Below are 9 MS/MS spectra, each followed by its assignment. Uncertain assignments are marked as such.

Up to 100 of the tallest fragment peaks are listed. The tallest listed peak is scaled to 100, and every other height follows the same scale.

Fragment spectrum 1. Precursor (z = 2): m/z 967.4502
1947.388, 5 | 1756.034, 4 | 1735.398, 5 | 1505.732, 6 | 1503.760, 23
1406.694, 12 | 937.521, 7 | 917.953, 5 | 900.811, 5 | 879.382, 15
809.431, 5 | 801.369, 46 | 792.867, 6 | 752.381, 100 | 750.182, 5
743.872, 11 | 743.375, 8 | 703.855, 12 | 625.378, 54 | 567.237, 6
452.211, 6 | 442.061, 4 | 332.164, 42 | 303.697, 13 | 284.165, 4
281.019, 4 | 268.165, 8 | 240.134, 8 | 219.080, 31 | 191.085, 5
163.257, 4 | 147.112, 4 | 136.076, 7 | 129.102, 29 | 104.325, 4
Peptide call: no reliable match

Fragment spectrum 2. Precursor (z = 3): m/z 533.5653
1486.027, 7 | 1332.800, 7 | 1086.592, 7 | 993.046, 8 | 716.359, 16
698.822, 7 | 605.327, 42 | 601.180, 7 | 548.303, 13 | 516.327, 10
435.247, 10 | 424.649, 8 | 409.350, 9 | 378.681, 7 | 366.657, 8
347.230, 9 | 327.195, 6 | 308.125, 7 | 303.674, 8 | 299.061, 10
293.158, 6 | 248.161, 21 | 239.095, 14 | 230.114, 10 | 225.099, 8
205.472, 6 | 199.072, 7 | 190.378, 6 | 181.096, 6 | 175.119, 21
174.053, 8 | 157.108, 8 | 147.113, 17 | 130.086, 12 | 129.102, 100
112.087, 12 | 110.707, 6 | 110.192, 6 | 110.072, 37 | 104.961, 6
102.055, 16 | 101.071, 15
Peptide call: no reliable match

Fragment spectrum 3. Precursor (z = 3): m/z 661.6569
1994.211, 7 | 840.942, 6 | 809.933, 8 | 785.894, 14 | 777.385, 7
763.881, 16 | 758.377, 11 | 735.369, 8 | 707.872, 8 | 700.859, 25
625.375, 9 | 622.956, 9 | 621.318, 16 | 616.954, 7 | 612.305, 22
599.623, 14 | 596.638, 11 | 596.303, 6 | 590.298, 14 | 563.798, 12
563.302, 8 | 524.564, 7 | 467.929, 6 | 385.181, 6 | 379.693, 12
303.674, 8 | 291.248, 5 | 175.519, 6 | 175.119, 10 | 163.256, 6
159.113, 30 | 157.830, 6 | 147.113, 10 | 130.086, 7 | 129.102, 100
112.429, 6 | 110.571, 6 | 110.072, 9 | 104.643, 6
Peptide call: no confident match

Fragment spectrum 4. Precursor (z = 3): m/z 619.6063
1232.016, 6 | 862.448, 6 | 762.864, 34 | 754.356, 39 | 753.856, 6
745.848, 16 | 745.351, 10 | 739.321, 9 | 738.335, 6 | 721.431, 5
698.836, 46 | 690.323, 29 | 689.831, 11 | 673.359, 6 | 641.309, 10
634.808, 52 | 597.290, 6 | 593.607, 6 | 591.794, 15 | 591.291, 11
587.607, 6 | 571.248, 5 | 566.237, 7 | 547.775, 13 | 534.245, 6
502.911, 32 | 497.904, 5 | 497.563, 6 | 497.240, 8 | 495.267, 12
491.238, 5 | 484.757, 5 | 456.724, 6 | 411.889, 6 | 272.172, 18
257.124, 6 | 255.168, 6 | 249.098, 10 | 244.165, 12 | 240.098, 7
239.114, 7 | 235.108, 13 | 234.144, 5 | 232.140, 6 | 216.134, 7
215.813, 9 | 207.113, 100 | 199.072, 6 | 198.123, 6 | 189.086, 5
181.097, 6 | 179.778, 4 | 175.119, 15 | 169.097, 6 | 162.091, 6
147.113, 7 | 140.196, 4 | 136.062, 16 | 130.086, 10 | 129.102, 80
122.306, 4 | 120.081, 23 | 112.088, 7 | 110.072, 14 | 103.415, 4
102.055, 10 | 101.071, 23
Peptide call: SFQQSSLS[Phospho]RDSQGHGR, 80%; or SFQQSS[Phospho]LSRDSQGHGR, 10%
These differ only in where the modification sits.
Source protein: Matrin-3 (MATR3, P43243)
Peak identities for the leading candidate: 175.119 (y1), 232.140 (y2), 641.309 (y6), 456.724 (y8²⁺), 235.108 (b2), 738.335 (y7-H2O), 739.321 (y7-NH3), 547.775 (y10-H3PO4²⁺), 591.291 (y11-H3PO4²⁺), 634.808 (y12-H3PO4²⁺), 698.836 (y13-H3PO4²⁺), 762.864 (y14-H3PO4²⁺), 207.113 (a2), 101.071 (imm Q), 110.072 (imm H), 112.088 (imm R-NH3), 120.081 (imm F), 591.794 (y11-H3PO4²⁺ iso1)

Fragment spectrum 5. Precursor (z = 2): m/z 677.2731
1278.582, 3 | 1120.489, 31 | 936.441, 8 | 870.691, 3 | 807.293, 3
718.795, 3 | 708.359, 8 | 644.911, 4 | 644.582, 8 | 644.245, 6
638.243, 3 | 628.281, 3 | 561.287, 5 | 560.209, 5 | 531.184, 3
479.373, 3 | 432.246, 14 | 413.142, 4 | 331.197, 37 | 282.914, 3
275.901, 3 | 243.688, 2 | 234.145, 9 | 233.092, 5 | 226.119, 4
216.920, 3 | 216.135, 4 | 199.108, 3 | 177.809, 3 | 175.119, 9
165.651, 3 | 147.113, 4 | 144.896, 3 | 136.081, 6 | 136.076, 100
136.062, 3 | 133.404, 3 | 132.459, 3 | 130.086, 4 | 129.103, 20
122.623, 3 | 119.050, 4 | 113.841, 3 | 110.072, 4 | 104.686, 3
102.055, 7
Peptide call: YS[Phospho]SGGNFETPSK, 85%; or YSS[Phospho]GGNFETPSK, 15%
These differ only in where the modification sits.
Calculated mass: 1352.5286 Da
Precursor error: +2.3 ppm
Source protein: Occludin (OCLN, Q16625)
Peak identities for the leading candidate: 147.113 (y1), 234.145 (y2), 331.197 (y3), 432.246 (y4), 561.287 (y5), 708.359 (y6), 936.441 (y9), 129.103 (y1-H2O), 130.086 (y1-NH3), 216.135 (y2-H2O), 233.092 (b2-H3PO4), 628.281 (precursor-H3PO4²⁺), 199.108 (internal-TP), 102.055 (imm E), 136.076 (imm Y)

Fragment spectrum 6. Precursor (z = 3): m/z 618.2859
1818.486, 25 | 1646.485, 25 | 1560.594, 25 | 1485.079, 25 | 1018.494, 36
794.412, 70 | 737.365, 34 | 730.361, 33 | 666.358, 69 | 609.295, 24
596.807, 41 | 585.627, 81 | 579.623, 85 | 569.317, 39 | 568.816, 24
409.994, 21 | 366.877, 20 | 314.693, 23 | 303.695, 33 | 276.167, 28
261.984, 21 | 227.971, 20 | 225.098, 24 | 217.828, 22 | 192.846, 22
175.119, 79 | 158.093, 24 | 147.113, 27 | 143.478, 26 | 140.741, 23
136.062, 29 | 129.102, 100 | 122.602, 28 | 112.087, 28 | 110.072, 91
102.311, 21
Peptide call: not identified

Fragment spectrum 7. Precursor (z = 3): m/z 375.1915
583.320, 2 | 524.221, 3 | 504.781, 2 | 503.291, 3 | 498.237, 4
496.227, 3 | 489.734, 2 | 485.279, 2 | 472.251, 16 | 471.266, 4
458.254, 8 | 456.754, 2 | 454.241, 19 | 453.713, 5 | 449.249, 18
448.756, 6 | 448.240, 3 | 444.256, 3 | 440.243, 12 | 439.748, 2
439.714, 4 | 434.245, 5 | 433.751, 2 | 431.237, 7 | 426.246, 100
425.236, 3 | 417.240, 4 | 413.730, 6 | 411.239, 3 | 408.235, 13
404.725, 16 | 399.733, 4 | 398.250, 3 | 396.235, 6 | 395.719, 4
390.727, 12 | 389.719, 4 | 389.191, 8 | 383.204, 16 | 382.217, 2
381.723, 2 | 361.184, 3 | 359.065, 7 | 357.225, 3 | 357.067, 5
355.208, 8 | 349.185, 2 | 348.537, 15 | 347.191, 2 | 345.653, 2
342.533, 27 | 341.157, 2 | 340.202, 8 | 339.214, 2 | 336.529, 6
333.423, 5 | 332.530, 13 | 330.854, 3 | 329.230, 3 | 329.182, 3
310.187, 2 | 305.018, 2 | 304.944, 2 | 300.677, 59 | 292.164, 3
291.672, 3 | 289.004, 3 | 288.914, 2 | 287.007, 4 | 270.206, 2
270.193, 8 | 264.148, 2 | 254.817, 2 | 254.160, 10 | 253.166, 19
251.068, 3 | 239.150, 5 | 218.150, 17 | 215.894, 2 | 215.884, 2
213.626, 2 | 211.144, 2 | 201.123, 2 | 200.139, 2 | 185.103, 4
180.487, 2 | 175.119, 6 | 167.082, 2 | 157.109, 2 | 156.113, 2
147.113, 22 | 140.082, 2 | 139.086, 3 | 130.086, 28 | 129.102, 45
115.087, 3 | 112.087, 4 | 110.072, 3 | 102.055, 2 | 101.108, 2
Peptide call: IRSS[Phospho]PREAK, 98%
Calculated mass: 1122.5547 Da
Precursor error: -1.8 ppm
Source protein: Nuclear ubiquitous casein and cyclin-dependent kinase substrate 1 (NUCKS1, Q9H1E3)
Peak identities: 147.113 (y1), 218.150 (y2), 347.191 (y3), 503.291 (y4), 300.677 (y5²⁺), 270.193 (b2), 357.225 (b3), 524.221 (b4), 389.191 (b6²⁺), 453.713 (b7²⁺), 129.102 (y1-H2O), 130.086 (y1-NH3), 200.139 (y2-H2O), 201.123 (y2-NH3), 329.182 (y3-H2O), 485.279 (y4-H2O), 583.320 (y5-NH3), 291.672 (y5-H2O²⁺), 292.164 (y5-NH3²⁺), 456.754 (y8-H3PO4²⁺), 253.166 (b2-NH3), 339.214 (b3-H2O), 340.202 (b3-NH3), 426.246 (b4-H3PO4), 213.626 (b4-H3PO4²⁺), 404.725 (b7-H3PO4²⁺), 440.243 (b8-H3PO4²⁺), 329.230 (a3), 496.227 (a4), 342.533 (precursor-H3PO4³⁺), 254.160 (internal-PR), 383.204 (internal-PRE), 454.241 (internal-PREA), 101.108 (imm K), 102.055 (imm E), 112.087 (imm R-NH3)

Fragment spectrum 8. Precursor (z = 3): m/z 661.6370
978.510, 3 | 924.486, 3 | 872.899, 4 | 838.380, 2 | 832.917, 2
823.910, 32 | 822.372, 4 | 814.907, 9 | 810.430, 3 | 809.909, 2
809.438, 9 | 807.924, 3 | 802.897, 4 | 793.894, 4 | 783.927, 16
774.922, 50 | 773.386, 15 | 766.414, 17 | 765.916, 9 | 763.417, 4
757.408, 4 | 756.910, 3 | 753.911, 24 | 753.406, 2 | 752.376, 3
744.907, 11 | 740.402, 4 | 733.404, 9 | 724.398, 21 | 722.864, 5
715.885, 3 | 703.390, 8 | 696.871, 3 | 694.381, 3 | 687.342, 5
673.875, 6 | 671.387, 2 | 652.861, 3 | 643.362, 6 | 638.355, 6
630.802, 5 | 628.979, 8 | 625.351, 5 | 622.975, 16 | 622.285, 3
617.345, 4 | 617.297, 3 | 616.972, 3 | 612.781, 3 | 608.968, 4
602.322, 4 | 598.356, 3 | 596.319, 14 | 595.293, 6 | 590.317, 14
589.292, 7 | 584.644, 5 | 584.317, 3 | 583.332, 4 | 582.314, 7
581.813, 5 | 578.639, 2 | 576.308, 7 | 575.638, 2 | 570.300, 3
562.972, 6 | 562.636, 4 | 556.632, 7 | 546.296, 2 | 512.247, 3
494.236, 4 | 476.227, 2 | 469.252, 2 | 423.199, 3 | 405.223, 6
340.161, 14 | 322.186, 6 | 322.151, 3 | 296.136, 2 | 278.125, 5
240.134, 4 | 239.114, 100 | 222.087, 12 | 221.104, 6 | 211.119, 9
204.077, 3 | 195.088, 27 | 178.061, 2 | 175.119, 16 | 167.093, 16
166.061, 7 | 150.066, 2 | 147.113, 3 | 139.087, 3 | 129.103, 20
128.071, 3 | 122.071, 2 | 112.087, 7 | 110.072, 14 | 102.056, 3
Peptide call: THTTALAGRS[Phospho]PS[Phospho]PASGRR, 99%
Calculated mass: 1981.8885 Da
Precursor error: +0.4 ppm
Source protein: Serine/arginine repetitive matrix protein 2 (SRRM2, Q9UQ35)
Peak identities: 175.119 (y1), 643.362 (y6), 322.186 (y6²⁺), 822.372 (y15²⁺), 872.899 (y16²⁺), 239.114 (b2), 340.161 (b3), 512.247 (b5), 809.438 (y8-H3PO4), 405.223 (y8-H3PO4²⁺), 630.802 (y12-H3PO4²⁺), 687.342 (y13-H3PO4²⁺), 722.864 (y14-H3PO4²⁺), 773.386 (y15-H3PO4²⁺), 823.910 (y16-H3PO4²⁺), 322.151 (b3-H2O), 423.199 (b4-H2O), 494.236 (b5-H2O), 978.510 (b10-H3PO4), 211.119 (a2), 628.979 (precursor-H3PO4³⁺), 469.252 (internal-PASGR), 110.072 (imm H), 112.087 (imm R-NH3), 810.430 (y8-H3PO4 iso1)

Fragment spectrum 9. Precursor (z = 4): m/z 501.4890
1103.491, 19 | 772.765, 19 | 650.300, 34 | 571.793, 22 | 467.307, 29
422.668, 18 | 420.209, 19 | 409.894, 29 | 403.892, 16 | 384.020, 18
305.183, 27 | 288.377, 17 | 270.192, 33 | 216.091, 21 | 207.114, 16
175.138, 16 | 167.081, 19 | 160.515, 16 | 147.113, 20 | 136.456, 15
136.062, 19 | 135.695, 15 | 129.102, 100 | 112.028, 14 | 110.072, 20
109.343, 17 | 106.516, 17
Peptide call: unknown

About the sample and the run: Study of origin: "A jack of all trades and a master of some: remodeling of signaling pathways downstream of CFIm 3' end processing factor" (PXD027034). The biological source of the sample is Homo sapiens. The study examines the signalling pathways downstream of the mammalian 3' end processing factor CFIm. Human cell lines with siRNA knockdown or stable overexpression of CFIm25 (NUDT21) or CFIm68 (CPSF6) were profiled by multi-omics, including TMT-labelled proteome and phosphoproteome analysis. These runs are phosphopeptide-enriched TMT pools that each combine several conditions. The peptides were measured on Q Exactive HF.